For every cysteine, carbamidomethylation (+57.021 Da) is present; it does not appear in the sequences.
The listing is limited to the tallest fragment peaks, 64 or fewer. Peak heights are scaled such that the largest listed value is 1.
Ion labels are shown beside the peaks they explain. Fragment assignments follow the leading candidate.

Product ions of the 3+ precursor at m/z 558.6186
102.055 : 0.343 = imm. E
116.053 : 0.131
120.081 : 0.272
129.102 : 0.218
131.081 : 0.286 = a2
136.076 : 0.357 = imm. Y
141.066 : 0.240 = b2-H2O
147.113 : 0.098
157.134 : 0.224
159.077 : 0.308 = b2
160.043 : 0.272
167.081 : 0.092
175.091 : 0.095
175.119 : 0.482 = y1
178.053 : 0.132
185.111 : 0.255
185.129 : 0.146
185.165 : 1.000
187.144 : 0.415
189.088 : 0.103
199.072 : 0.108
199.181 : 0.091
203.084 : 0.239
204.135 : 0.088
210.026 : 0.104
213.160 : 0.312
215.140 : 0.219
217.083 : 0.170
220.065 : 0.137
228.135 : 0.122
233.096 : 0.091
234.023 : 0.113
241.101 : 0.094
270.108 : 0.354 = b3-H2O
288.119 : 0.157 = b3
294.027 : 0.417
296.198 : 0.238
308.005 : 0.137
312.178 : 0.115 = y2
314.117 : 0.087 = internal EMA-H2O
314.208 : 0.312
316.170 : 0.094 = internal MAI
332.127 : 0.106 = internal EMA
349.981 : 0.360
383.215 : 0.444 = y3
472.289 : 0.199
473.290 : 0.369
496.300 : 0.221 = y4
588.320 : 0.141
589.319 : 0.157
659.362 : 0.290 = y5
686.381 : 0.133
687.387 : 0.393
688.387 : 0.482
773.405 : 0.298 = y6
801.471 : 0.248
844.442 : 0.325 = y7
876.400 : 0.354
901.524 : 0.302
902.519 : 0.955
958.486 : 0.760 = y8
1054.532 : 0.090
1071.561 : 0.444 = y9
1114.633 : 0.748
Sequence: ASEMAILNANYIAHR - 99%
Elemental formula: C72H116N22O22S | Calculated mass: 1672.8355 Da | Explained intensity: 33% | Bonds covered: 11 of 14 | Measured neutral mass: 1672.834 Da

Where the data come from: Proteolysis: trypsin. Instrument: Orbitrap Fusion. Fragments with a clear isotope pattern were recalculated as singly charged ions.